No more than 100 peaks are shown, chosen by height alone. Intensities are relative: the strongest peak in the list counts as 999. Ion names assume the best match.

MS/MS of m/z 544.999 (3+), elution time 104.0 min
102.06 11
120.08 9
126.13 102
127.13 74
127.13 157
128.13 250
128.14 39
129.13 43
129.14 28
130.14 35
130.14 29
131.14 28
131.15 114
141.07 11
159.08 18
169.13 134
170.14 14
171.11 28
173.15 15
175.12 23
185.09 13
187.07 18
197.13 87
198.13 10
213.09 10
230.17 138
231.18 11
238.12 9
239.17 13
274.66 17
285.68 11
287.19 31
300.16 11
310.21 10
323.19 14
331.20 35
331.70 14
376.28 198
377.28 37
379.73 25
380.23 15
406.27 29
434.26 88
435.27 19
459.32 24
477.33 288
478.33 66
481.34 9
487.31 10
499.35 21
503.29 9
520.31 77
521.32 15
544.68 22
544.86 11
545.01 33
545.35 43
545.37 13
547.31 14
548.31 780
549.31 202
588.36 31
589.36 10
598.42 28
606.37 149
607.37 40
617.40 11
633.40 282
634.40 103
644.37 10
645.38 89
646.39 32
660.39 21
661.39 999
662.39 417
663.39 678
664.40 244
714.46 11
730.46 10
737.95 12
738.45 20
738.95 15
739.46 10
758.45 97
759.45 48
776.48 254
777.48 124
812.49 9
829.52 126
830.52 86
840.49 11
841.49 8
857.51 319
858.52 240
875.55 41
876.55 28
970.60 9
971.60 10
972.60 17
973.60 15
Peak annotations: [(102.06, "immonium E"), (120.08, "immonium F"), (126.13, "tag reporter"), (127.13, "tag reporter"), (127.13, "tag reporter"), (128.13, "tag reporter"), (128.14, "tag reporter"), (129.13, "tag reporter"), (129.14, "tag reporter"), (130.14, "tag reporter"), (130.14, "tag reporter"), (131.14, "tag reporter"), (131.15, "tag reporter"), (159.08, "internal-GE-CO"), (169.13, "internal-PV-CO"), (170.14, "internal-PV-CO 13C"), (171.11, "internal-IG"), (187.07, "internal-GE"), (197.13, "internal-PV"), (198.13, "internal-PV 13C"), (230.17, "whole tag"), (231.18, "whole tag 13C"), (239.17, "y2++"), (287.19, "b1+"), (300.16, "internal-IGE"), (310.21, "internal-LPV"), (323.19, "y4-H2O++"), (376.28, "y1+"), (377.28, "y1+ 13C"), (406.27, "a2+"), (434.26, "b2+"), (435.27, "b2+ 13C"), (459.32, "y2-H2O+"), (477.33, "y2+"), (478.33, "y2+ 13C"), (520.31, "a3+"), (521.32, "a3+ 13C"), (548.31, "b3+"), (549.31, "b3+ 13C"), (588.36, "y3-H2O+"), (589.36, "y3-H2O+ 13C"), (606.37, "y3+"), (607.37, "y3+ 13C"), (633.40, "a4+"), (634.40, "a4+ 13C"), (644.37, "b4-NH3+"), (645.38, "y4-H2O+"), (646.39, "y4-H2O+ 13C"), (661.39, "b4+"), (662.39, "b4+ 13C"), (663.39, "y4+"), (664.40, "y4+ 13C"), (758.45, "b5+"), (759.45, "b5+ 13C"), (776.48, "y5+"), (777.48, "y5+ 13C"), (829.52, "a6+"), (830.52, "a6+ 13C"), (840.49, "b6-NH3+"), (841.49, "b6-NH3+ 13C"), (857.51, "b6+"), (858.52, "b6+ 13C"), (875.55, "y6+"), (876.55, "y6+ 13C"), (970.60, "b7+"), (971.60, "b7+ 13C"), (972.60, "y7+"), (973.60, "y7+ 13C")]
Shortlist:
1. (tmt)-GFNLPVIGETK(tmt) (0.99)
Mods: a TMT 6/10/11-plex tag on the N-terminus and a TMT 6/10/11-plex tag on K11; Elemental formula: C70[13C]8H127N15[15N]2O20; Monoisotopic mass: 1631.9652 Da; Cleavages seen: 10 of 10; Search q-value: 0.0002; From protein: Extracellular solute-binding protein family 5 (Dhaf_1271, B8G1B3); Protein positions: 267-277; Taxon: Desulfitobacterium hafniense; Residues whose order the peaks leave open: none

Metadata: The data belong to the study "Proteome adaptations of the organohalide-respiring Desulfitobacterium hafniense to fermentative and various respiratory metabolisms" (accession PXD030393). This sample is of Desulfitobacterium hafniense DCB-2 origin. Sample conditions: strain: DCB-2; material: cells; extract: OFF-Gel peptide fraction; fraction: 07. Proteolytic enzyme: trypsin. Fragmentation was carried out by HCD, with Orbitrap Fusion Lumos as the instrument.